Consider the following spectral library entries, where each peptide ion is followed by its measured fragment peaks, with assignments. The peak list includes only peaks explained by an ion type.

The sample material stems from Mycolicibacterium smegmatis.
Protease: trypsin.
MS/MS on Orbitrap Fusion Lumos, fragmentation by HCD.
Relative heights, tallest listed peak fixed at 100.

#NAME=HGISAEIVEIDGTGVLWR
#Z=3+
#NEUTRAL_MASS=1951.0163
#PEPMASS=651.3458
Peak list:
173.1284 | 6 "internal IS-CO"
175.1183 | 16 "y1"
201.1221 | 15 "internal IS"
229.1176 | 15 "internal VE"
354.6854 | 8 "b7(2+)"
361.1959 | 16 "y2"
404.2204 | 26 "b8(2+)"
468.7425 | 12 "b9(2+)"
474.2798 | 22 "y3"
573.3511 | 10 "y4"
595.2803 | 52 "b6"
630.3685 | 38 "y5"
680.3738 | 11 "a7"
708.3647 | 100 "b7"
731.4172 | 10 "y6"
788.4377 | 57 "y7"
807.4324 | 42 "b8"
885.4536 | 21 "y8-H2O"
903.4638 | 64 "y8"
936.4743 | 51 "b9"
1016.5505 | 21 "y9"
1145.5890 | 17 "y10"
Chance of being right: 99%